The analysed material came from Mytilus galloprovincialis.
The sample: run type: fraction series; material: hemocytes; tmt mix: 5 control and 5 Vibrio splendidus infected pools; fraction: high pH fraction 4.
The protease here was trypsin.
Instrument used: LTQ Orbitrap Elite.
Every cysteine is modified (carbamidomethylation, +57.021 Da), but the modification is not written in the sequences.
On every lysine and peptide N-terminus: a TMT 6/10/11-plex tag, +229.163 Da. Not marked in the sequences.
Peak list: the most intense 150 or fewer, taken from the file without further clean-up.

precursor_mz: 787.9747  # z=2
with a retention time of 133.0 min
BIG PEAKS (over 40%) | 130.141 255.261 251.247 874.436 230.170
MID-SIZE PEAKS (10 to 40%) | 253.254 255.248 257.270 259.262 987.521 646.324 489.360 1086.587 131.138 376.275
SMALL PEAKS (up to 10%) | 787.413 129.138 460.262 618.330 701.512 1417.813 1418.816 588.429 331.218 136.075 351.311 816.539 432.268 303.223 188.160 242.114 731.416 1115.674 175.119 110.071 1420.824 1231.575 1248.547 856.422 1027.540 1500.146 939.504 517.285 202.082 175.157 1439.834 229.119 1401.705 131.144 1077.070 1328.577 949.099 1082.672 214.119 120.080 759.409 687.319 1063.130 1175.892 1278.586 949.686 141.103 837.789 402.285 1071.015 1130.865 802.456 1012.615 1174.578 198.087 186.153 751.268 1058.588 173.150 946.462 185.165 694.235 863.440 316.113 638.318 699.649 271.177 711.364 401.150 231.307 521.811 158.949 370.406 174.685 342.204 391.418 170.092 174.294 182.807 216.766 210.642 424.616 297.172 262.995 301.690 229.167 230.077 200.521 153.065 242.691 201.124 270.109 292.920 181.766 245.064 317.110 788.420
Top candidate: TEGEIDLVLK (high)
PTMs: only the fixed ones; Formula: C65[13C]8H125N13[15N]2O22; Monoisotopic mass: 1573.9333 Da; Error: +1.0 ppm; Intensity explained: 46%; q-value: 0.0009; Species: Mytilus galloprovincialis; Stretches of unproven order: none
Interpreted peaks:
129.138 → reporter ion
130.141 → reporter ion
131.138 → reporter ion
131.144 → reporter ion
230.170 → tag ion
303.223 → a(1)
316.113 → int(EGE)
331.218 → b(1)
342.204 → int(IDL)
376.275 → y(1)
432.268 → a(2)
460.262 → b(2)
489.360 → y(2)
517.285 → b(3)
588.429 → y(3)
618.330 → a(4)
646.324 → b(4)
701.512 → y(4)
731.416 → a(5)
759.409 → b(5)
816.539 → y(5)
856.422 → b(6)-H2O
874.436 → b(6)
987.521 → b(7)
1058.588 → a(8)
1086.587 → b(8)